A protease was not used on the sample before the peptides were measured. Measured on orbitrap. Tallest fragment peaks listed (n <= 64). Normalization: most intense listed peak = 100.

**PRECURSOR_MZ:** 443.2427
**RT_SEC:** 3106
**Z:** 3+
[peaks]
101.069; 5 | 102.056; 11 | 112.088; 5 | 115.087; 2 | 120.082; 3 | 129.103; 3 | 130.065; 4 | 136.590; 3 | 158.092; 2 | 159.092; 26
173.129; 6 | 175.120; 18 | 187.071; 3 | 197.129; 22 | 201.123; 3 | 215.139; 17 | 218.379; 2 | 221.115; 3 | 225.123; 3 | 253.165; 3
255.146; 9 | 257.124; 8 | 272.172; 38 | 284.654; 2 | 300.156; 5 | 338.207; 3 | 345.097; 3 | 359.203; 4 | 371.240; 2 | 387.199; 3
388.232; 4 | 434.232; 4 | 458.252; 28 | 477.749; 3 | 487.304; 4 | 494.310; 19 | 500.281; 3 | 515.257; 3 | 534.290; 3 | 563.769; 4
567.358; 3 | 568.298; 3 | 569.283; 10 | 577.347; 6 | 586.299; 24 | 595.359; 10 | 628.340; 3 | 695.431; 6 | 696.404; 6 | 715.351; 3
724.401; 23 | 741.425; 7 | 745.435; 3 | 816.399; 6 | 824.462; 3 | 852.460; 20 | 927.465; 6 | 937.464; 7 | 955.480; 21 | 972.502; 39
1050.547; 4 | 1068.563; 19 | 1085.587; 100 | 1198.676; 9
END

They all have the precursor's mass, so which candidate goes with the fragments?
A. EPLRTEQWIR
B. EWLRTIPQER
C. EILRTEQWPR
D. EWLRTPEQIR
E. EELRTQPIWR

C, which is EILRTEQWPR. Matches among the b and y ions: 2 for A, 2 for B, 9 for C, 2 for D and 2 for E.

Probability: 0.99
Fragment assignments: y1 = 175.120, y2 = 272.172, y2 2+ = 136.590, y3 = 458.252, y5 = 715.351, y6 = 816.399, y7 = 972.502, y8 = 1085.587, y9 = 1198.676, y1-NH3 = 158.092, y2-NH3 = 255.146, y3-NH3 2+ = 221.115, y4-NH3 = 569.283, y7-NH3 = 955.480, y7-H2O 2+ = 477.749, y8-NH3 = 1068.563, y8-H2O 2+ = 534.290, b2-H2O = 225.123, b3-H2O = 338.207, b4-H2O = 494.310, b5-H2O = 595.359, b6-H2O = 724.401, b7-H2O = 852.460, b9-H2O 2+ = 568.298, a1 = 102.056, a2 = 215.139, int(LRT) = 371.240, int(RTE) = 387.199, int(LRTE) = 500.281, int(RTEQ) = 515.257, immonium R-NH3 = 112.088, immonium W = 159.092